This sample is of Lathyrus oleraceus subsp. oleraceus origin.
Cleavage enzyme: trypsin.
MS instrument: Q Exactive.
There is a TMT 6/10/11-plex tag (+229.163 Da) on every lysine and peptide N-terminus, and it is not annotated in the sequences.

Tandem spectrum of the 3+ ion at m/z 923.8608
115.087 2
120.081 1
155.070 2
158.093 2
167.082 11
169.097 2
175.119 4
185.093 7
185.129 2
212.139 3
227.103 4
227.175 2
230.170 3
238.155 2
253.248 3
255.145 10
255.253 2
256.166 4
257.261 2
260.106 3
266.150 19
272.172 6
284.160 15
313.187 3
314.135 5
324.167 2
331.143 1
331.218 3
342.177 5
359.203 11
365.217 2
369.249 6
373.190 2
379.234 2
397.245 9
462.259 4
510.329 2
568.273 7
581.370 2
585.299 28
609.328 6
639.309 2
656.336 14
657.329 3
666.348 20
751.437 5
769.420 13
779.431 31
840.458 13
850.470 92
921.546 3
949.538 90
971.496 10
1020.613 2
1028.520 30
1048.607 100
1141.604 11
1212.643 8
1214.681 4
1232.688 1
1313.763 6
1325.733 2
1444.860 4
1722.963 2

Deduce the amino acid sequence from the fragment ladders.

With m/z 923.8608 and charge 3+, the precursor has a neutral mass of 2768.561 Da.

Starting from water plus a proton (19.018), the y series reads from the C-terminus:
y1 175.119: +156.101 = R
y2 272.172: +97.053 = P
y3 359.203: +87.031 = S
y5 585.299: +226.096 = maybe E + P; order not shown
y6 656.336: +71.037 = A
y7 769.420: +113.084 = L/I
y8 840.458: +71.038 = A
y9 971.496: +131.038 = M
y10 1028.520: +57.024 = G
y11 1141.604: +113.084 = L/I
y12 1212.643: +71.039 = A
y13 1325.733: +113.090 = L/I
MH+ minus the last y ion: 1443.83 = an unresolved gap

b ladder, starting at 1.007 for a proton, read from the N-terminus:
b1 331.218: +330.211 = T with the terminal +229.16
b2 462.259: +131.041 = M
b3 609.328: +147.069 = F
b4 666.348: +57.020 = G
b5 779.431: +113.083 = L/I
b6 850.470: +71.039 = A
b7 949.538: +99.068 = V
b8 1048.607: +99.069 = V
b10 1232.688: +184.081 = maybe P + S; order not shown

The complement of y 1325.733 lies 212.15 from b 1232.688: maybe L/I + V; order not shown

These steps get as far as TMFGLAVV{184.081}{212.15}LALGMALA{226.096}SPR, leaving the gaps open. Any L could be I.

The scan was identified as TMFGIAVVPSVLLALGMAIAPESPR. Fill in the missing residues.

The gap of 184.081 is PS, calculated 184.085.
The gap of 212.15 is VL, calculated 212.152.
The gap of 226.096 is PE, calculated 226.095.
The peptide's calculated mass is 2768.554 Da.

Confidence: near certain, 99%
Fragment matches:
Imm-F 120.081
y1-NH3 158.093
int(PS-H2O) 167.082
int(AP) 169.097
y1 175.119
int(PS) 185.093
int(IA) 185.129
int(PE) 227.103
int(LL) 227.175
cleaved tag 230.170
y2-NH3 255.145
int(AIA) 256.166
int(GMA) 260.106
int(VPS-H2O) 266.150
y2 272.172
int(VPS) 284.160
int(PES) 314.135
b1 331.218
y3-NH3 342.177
y3 359.203
int(ALGM) 373.190
int(PSVL) 397.245
b2 462.259
int(PSVLL) 510.329
y5-NH3 568.273
int(PSVLLA) 581.370
y5 585.299
b3 609.328
y6-NH3 639.309
y6 656.336
b4 666.348
a5 751.437
y7 769.420
b5 779.431
y8 840.458
b6 850.470
a7 921.546
b7 949.538
y9 971.496
a8 1020.613
y10 1028.520
b8 1048.607
y11 1141.604
y12 1212.643
b10-H2O 1214.681
b10 1232.688
y13 1325.733